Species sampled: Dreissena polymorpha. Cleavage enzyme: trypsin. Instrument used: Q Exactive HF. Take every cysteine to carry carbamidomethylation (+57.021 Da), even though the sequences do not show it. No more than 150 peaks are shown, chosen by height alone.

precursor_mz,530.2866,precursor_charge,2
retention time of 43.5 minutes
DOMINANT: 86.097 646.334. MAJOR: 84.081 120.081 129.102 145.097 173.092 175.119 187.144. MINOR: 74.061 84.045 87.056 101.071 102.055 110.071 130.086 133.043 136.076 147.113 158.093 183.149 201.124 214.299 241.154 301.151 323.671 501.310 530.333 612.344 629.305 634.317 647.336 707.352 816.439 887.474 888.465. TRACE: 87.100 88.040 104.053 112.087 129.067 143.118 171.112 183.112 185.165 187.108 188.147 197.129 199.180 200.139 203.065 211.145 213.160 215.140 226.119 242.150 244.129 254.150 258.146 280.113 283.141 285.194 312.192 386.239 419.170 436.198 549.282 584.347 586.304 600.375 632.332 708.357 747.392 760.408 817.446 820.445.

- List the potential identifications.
  - TAAGLPLTCR - confident, 99%

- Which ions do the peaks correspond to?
  175.12 (y1 +R), 436.20 (y3 +TC), 549.28 (y4 +L), 646.33 (y5 +P), 323.67 (y5++), 816.44 (y7 +GL), 887.47 (y8 +A), 173.09 (b2 +TA), 244.13 (b3 +A), 301.15 (b4 +G), 158.09 (y1-NH3), 419.17 (y3-NH3), 629.31 (y5-NH3), 226.12 (b3-H2O), 283.14 (b4-H2O), 74.06 (a1), 145.10 (a2), 101.07 (internal AG-CO), 129.07 (internal AG), 143.12 (internal GL-CO), 171.11 (internal GL), 183.15 (internal LP-CO), 187.14 (internal LT-CO), 197.13 (internal LT-H2O), 211.15 (internal LP), 215.14 (internal LT), 242.15 (internal AGL), 312.19 (internal PLT), 86.10 (imm L/I), 112.09 (imm R-NH3), 133.04 (imm C(cam)), 87.10 (imm L/I 13C), 188.15 (internal LT-CO 13C), 647.34 (y5 13C), 817.45 (y7 13C)